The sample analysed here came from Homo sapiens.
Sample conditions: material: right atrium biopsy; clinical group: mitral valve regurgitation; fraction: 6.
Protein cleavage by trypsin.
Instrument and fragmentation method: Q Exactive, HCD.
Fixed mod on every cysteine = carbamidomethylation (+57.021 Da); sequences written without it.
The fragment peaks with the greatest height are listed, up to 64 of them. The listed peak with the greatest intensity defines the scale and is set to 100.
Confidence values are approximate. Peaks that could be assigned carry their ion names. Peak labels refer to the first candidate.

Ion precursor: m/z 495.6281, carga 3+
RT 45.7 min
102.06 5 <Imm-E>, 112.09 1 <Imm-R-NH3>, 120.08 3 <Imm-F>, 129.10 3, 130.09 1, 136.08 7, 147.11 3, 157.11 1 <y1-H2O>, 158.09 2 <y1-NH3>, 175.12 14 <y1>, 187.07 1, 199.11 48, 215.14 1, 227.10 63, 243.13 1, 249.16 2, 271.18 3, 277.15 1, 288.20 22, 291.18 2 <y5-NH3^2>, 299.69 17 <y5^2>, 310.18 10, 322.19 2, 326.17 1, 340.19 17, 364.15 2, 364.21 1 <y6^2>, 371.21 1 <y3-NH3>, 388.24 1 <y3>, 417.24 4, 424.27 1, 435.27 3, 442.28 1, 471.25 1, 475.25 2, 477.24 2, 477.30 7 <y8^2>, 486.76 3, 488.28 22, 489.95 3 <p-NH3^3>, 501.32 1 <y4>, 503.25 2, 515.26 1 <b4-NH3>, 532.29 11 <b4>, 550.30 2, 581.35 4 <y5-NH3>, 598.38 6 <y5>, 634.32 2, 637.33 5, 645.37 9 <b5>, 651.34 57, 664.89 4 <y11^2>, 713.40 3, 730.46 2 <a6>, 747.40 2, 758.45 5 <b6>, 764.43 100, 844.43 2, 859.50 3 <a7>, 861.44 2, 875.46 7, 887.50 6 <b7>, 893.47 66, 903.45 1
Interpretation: RFLDLLEPLGRR, near certain, 99%
Mods: none
Formula: C67H113N21O17
From protein: Spectrin beta chain, erythrocytic (SPTB, P11277)
Location: 1459-1470
Precursor neutral mass: 1483.862 Da
Order taken from the database: F2-D4, G10-R11